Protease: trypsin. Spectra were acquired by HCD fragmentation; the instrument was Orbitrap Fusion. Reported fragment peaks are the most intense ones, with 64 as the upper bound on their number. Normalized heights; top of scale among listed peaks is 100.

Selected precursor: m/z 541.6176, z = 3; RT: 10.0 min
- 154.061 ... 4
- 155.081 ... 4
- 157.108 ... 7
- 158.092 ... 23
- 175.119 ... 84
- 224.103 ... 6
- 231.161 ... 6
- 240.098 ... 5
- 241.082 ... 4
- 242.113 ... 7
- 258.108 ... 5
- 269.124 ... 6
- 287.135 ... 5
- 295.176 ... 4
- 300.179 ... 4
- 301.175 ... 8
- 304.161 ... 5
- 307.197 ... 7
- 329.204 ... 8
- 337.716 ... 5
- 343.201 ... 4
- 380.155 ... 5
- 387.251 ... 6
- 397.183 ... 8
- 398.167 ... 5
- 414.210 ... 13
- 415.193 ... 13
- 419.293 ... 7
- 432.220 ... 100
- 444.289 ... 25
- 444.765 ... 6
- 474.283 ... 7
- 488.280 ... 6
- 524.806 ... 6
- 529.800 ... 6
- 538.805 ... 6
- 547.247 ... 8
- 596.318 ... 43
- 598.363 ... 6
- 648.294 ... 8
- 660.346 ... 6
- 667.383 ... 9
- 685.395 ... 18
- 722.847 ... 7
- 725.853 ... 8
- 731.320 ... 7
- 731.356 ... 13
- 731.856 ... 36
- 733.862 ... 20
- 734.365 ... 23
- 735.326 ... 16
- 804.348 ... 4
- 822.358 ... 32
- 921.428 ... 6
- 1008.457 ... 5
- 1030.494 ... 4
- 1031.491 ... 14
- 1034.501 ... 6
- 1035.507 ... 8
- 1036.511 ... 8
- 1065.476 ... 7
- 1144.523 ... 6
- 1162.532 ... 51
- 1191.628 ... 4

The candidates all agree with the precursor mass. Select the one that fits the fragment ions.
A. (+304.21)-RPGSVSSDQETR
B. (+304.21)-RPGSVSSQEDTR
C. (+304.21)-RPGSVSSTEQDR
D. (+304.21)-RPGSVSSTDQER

D

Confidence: 99%
Fragment assignments: 155.081 int. PG, 157.108 y1-H2O, 158.092 y1-NH3, 175.119 y1, 224.103 int. PGS-H2O, 231.161 b1^2+, 240.098 int. QE-H2O, 242.113 int. PGS, 258.108 int. QE, 287.135 y2-NH3, 304.161 y2, 343.201 b4-NH3^2+, 414.210 y3-H2O, 415.193 y3-NH3, 432.220 y3, 444.765 b6^2+, 488.280 b7^2+, 529.800 b8-H2O^2+, 538.805 b8^2+, 547.247 y4, 596.318 b9^2+, 598.363 b3-NH3, 648.294 y5, 660.346 b10^2+, 685.395 b4-NH3, 735.326 y6, 804.348 y7-H2O, 822.358 y7, 921.428 y8, 1008.457 y9, 1065.476 y10, 1144.523 y11-H2O, 1162.532 y11, 1191.628 b9